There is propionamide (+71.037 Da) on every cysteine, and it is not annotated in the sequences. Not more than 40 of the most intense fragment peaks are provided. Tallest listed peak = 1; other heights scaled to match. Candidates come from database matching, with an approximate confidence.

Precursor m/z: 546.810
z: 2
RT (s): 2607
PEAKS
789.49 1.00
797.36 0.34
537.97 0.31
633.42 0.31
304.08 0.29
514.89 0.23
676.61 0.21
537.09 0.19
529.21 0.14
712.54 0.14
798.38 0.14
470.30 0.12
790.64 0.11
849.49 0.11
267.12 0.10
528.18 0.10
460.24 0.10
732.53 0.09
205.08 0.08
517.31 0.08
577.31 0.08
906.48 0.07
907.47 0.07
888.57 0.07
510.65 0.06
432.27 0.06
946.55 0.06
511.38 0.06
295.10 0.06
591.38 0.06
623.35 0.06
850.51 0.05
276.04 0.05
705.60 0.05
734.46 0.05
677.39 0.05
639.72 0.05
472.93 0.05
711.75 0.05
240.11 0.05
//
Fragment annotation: y4 = 470.30 | y5 = 633.42 | y6 = 732.53 | y7 = 789.49 | y8 = 888.57 | b2 = 205.08 | b3 = 304.08 | b5 = 460.24 | b6 = 623.35 | b9 = 946.55 | a3 = 276.04 | a5 = 432.27 | p-H2O(2+) = 537.97 | y7+i = 790.64
Best match: M(ox)GVGVYPLIK
Match confidence: confident, 99%
Formula: C51H85N11O13S
Intensity explained: 51%
Bonds covered: 6 of 9

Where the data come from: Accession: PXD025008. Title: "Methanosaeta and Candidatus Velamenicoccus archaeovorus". The sample: run type: fraction series; organism: Methanosaeta and Candidatus Velamenicoccus archaeovorus (enrichment culture); material: cells; medium: methanogenic medium with limonene as carbon source; extract: 10 000 S pellet (10kS cells); fraction: gel slice 02. The enzyme used for digestion was trypsin. Measured on LTQ Orbitrap Velos (CID). Low-resolution MS/MS; allow 0.5 m/z on fragment masses.